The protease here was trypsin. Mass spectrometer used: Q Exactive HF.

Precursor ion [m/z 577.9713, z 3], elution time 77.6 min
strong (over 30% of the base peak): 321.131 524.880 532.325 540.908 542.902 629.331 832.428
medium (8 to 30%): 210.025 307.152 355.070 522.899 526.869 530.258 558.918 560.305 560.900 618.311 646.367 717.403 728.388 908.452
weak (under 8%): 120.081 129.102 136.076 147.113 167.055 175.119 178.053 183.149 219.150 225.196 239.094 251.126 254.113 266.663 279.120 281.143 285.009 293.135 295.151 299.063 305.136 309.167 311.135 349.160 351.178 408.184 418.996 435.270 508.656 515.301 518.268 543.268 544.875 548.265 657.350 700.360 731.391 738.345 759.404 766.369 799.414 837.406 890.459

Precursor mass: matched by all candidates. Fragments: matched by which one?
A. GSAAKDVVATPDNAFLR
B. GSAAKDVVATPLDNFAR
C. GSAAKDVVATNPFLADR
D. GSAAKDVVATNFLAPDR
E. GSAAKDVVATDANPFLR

Answer: E

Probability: 99%
Ion assignments: 532.325 = y4; 629.331 = b7; 832.428 = y7; 717.403 = y6; 728.388 = b8; 646.367 = y5; 530.258 = b6; 175.119 = y1; 120.081 = immonium F; 515.301 = y4-NH3; 435.270 = y3; 266.663 = y4++